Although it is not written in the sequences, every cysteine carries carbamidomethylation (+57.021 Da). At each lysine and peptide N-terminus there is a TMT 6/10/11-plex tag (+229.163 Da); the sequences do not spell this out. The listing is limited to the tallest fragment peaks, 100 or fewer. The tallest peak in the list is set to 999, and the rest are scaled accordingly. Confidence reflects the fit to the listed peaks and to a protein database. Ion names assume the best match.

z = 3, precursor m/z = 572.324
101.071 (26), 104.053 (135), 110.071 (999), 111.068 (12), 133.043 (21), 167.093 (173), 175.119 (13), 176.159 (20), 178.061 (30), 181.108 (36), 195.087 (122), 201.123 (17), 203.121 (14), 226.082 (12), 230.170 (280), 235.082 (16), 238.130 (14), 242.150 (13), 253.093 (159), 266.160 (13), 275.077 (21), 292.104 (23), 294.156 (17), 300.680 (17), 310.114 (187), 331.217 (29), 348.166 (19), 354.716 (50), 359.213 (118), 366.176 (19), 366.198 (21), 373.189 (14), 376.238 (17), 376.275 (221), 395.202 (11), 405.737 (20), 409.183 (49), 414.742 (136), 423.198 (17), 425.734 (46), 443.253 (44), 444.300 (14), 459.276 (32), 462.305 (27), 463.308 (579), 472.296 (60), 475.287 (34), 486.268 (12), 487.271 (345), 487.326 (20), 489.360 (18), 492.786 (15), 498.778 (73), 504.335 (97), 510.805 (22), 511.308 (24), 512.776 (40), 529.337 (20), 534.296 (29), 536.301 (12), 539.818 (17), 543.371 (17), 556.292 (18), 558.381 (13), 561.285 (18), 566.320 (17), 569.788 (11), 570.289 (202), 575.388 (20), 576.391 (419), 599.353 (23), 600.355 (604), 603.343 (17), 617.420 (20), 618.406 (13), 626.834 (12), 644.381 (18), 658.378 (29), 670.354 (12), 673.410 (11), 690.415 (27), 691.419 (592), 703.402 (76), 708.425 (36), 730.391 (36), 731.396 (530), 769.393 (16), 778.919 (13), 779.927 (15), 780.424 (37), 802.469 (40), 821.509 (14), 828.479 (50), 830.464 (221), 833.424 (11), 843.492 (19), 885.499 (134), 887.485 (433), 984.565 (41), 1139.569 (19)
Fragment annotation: 110.071 immonium H | 600.355 b3 | 691.419 y4 | 463.308 y2 | 731.396 b4 | 887.485 b6 | 576.391 y3 | 487.271 b2 | 230.170 tag ion | 376.275 y1 | 830.464 b5 | 570.289 b8++ | 310.114 internal GHD | 167.093 internal GH-CO | 253.093 internal HD | 414.742 y5++ | 104.053 immonium M | 885.499 y6 | 195.087 internal GH | 359.213 b1 | 703.402 a4 | 828.479 y5 | 409.183 internal VGHD | 443.253 y6++ | 984.565 y7 | 512.776 b7++ | 802.469 a5 | 459.276 a2 | 331.217 a1 | 101.071 immonium Q | 405.737 y5-H2O++ | 366.176 internal HDI | 1139.569 b8 | 561.285 b8-H2O++ | 201.123 internal IS | 294.156 internal VGH | 566.320 parent-H2O+++ | 423.198 internal GHDI | 492.786 y7++ | 373.189 internal QLM | 558.381 y3-H2O | 242.150 internal QL | 626.834 b9++ | 673.410 y4-H2O
Best match: EQLMVGHDISK (prob. 99%)
Modifications: only the fixed ones
Formula: C69[13C]8H129N17[15N]2O22S
Calculated monoisotopic mass: 1713.9489 Da
Bond coverage: 10 of 10
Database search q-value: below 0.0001
Protein match: Secretagogin (Scgn, Q6R556)
Measured neutral mass: 1713.950 Da
Residues whose order the peaks leave open: none

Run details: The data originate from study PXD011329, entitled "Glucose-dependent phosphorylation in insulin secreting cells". This one is from Rattus norvegicus. The sample: strain: INS-1E; material: cell lysate; medium: Krebs-Ringer bicarbonate HEPES buffer; multiplexed conditions: high glucose 16.7 mM and low glucose 2.5 mM at 5, 30 and 60 min. enzyme=trypsin. Mass spectrometer used: LTQ Orbitrap Elite.